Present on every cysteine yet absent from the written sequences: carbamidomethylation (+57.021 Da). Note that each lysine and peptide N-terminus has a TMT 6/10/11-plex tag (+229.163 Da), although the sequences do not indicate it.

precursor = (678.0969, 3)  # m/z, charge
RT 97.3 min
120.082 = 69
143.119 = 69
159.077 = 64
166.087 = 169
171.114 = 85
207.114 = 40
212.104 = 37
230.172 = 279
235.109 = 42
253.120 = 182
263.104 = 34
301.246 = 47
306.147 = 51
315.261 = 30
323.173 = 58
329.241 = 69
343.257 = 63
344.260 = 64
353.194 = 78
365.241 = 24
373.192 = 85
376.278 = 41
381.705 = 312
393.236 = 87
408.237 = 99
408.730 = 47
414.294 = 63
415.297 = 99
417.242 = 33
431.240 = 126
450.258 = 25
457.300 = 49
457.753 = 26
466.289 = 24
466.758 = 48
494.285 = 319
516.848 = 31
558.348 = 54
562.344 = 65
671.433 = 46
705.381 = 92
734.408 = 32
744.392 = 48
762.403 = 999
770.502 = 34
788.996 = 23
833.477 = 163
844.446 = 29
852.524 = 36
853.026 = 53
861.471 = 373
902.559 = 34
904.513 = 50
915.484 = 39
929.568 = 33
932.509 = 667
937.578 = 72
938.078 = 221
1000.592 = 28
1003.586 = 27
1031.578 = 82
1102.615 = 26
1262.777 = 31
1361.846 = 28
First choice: VQTIVTELKGEK
Posterior probability: 90%
Elemental formula: C83[13C]12H165N18[15N]3O26; Monoisotopic mass: 2031.2548 Da; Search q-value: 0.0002; Species: Desulfitobacterium hafniense; Measured neutral mass: 2031.269 Da; Residues the ladder does not order: T6-E7, L8-K9, G10-E11
Fragment annotation: 230.172 -> cleaved tag, 329.241 -> b1, 562.344 -> y3, 558.348 -> b3, 853.026 -> y11(2+) 13C, 457.300 -> b2, 301.246 -> a1, 671.433 -> b4, 376.278 -> y1, 852.524 -> y11(2+), 770.502 -> b5, 516.848 -> y5(2+), 1262.777 -> y7, 1000.592 -> b7, 1361.846 -> y8

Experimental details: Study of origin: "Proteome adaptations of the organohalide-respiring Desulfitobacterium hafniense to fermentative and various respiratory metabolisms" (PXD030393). The sample was taken from Desulfitobacterium hafniense DCB-2. Recorded for this sample: strain: DCB-2; material: cells; extract: OFF-Gel peptide fraction; fraction: 07. Enzyme: trypsin. MS2 spectra: HCD, acquired on Orbitrap Fusion Lumos.